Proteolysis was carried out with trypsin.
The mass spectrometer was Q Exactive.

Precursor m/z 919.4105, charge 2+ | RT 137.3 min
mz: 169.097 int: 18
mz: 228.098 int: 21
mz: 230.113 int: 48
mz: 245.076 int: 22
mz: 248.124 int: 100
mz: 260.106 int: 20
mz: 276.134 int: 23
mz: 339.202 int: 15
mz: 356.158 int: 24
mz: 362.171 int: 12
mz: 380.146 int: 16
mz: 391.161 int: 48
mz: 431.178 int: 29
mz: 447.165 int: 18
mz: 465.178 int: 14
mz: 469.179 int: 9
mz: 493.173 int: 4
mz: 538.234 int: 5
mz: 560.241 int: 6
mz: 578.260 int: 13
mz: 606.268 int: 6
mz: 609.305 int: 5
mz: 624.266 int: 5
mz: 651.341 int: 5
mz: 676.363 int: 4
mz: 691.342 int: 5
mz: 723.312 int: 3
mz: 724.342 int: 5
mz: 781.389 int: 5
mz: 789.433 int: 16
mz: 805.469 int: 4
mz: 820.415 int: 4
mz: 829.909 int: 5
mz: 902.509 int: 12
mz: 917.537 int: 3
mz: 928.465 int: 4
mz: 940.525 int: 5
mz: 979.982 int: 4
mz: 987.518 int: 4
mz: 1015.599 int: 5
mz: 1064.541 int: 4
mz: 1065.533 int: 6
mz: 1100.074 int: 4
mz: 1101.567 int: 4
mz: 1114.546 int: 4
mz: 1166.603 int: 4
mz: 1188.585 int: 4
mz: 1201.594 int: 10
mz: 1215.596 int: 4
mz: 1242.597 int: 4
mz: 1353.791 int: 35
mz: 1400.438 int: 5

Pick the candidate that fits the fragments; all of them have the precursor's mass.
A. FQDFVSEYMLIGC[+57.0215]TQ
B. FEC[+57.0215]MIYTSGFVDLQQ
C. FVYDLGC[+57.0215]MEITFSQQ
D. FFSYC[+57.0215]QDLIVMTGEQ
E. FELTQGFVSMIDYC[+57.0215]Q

The answer is A, FQDFVSEYMLIGC[+57.0215]TQ. Match counts for b and y ions: 7 for A, 0 for B, 1 for C, 0 for D and 0 for E.

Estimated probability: 99%
Fragment annotation: y2-H2O+ (230.113), y2+ (248.124), b2+ (276.134), int DFV (362.171), int SEY (380.146), b3+ (391.161), y4-H2O+ (447.165), y4+ (465.178), b4+ (538.234), y5-H2O+ (560.241), y5+ (578.260), y6+ (691.342)